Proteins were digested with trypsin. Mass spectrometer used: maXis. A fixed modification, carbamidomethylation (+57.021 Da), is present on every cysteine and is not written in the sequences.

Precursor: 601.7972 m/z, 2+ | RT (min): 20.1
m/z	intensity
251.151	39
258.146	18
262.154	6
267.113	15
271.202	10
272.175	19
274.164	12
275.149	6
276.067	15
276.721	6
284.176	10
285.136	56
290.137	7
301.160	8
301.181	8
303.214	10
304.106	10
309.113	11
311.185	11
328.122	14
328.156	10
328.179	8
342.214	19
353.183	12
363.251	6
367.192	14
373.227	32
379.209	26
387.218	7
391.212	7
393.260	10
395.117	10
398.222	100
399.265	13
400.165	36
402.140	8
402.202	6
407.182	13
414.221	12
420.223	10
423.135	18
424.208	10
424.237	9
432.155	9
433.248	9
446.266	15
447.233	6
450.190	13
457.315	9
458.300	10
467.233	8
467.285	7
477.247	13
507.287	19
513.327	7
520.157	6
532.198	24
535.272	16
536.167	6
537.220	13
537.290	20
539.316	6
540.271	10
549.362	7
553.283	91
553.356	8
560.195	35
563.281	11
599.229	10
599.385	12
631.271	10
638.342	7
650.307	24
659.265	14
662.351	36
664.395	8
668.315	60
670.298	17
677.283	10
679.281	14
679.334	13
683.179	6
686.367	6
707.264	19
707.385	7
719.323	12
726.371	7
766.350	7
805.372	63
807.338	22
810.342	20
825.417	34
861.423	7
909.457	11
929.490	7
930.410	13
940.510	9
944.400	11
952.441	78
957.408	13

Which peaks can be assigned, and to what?
553.28 [y_4] | 668.32 [y_5] | 805.37 [y_6] | 952.44 [y_7] | 251.15 [b_2] | 398.22 [b_3] | 650.31 [b_5] | 810.34 [b_6] | 957.41 [b_7] | 535.27 [y_4-H2O] | 400.17 [FHD internal] | 423.14 [DCF internal] | 537.22 [HFHD internal] | 560.20 [FHDC internal]

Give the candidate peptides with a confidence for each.
LHFHDCFVK - 99%